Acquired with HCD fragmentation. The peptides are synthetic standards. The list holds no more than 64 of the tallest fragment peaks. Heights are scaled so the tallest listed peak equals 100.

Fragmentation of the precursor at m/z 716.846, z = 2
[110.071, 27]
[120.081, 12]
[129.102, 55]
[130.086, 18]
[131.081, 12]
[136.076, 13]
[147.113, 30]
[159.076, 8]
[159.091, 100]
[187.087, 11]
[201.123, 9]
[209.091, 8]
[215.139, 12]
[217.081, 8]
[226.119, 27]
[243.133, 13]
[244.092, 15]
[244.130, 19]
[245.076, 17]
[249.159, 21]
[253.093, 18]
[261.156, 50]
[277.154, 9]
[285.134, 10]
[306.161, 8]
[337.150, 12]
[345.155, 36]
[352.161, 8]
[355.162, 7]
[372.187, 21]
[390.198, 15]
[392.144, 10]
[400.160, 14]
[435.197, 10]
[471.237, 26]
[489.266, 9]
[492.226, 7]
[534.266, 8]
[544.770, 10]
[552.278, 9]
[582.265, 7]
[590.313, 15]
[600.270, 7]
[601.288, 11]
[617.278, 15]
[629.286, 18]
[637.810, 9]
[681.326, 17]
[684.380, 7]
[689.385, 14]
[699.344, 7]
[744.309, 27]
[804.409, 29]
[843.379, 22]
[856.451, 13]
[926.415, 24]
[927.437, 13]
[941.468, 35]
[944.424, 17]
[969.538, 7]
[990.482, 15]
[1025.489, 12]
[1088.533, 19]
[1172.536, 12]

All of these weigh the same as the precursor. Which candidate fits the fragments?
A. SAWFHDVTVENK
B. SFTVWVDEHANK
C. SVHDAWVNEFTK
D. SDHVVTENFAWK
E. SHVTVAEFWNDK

Best fit: A
How many b and y ions does each candidate match? 20 for A, 3 for B, 1 for C, 1 for D and 1 for E.

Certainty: 99%
Identified fragments:
159.09: immonium W
129.10: y1-H2O+
261.16: y2+
345.16: b3+
941.47: y8+
147.11: y1+
804.41: y7+
744.31: b6+
110.07: immonium H
471.24: y8++
926.42: b8-H2O+
843.38: b7+
372.19: y3-H2O+
244.13: y2-NH3+
1088.53: y9+
629.29: b5+
130.09: y1-NH3+
253.09: internal HD
944.42: b8+
390.20: y3+
590.31: y5+
244.09: internal EN
689.39: y6+
400.16: internal FHD
1025.49: b9-H2O+
120.08: immonium F
1172.54: b10+
131.08: a2+
601.29: a5+
544.77: y9++
285.13: internal FH
201.12: internal VT
637.81: y10++
489.27: y4+
159.08: b2+
352.16: internal HDV
492.23: b4+